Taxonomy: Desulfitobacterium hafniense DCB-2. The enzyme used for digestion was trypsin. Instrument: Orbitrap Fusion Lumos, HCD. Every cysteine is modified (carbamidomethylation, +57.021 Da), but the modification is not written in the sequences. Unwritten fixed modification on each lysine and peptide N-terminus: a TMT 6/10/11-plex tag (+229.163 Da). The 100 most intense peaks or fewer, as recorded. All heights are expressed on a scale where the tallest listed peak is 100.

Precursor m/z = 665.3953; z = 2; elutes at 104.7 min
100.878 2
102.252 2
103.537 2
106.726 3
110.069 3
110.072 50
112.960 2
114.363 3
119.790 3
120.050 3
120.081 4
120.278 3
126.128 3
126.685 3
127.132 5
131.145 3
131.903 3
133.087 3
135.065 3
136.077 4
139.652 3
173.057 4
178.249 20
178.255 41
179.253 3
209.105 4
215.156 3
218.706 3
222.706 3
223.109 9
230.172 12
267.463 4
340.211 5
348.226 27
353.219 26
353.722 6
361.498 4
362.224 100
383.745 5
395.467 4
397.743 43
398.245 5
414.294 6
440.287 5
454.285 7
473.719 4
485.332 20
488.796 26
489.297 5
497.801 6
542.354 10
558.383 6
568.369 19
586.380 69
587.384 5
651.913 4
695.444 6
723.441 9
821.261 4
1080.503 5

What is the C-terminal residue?
Glycine [G].

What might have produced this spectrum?
ALATHALSIFG, high, 99%

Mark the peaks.
m/z 223.109: y2 +FG
m/z 414.294: b2 +AL
m/z 485.332: b3 +A
m/z 586.380: b4 +T
m/z 723.441: b5 +H
m/z 362.224: b5++
m/z 397.743: b6++ +A
m/z 454.285: b7++ +L
m/z 497.801: b8++ +S
m/z 568.369: b4-H2O
m/z 353.219: b5-H2O++
m/z 488.796: b8-H2O++
m/z 558.383: a4
m/z 695.444: a5
m/z 209.105: internal HA
m/z 110.072: imm H
m/z 120.081: imm F
m/z 230.172: intact tag
m/z 126.128: reporter
m/z 127.132: reporter
m/z 131.145: reporter
m/z 353.722: b5-H2O++ isotope
m/z 398.245: b6++ isotope
m/z 489.297: b8-H2O++ isotope
m/z 587.384: b4 isotope

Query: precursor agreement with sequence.
The error is +7.9 ppm, given a calculated m/z of 665.3900.

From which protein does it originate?
Pyruvate:ferredoxin oxidoreductase (Dhaf_0054, B8FY18), residues 114 to 124.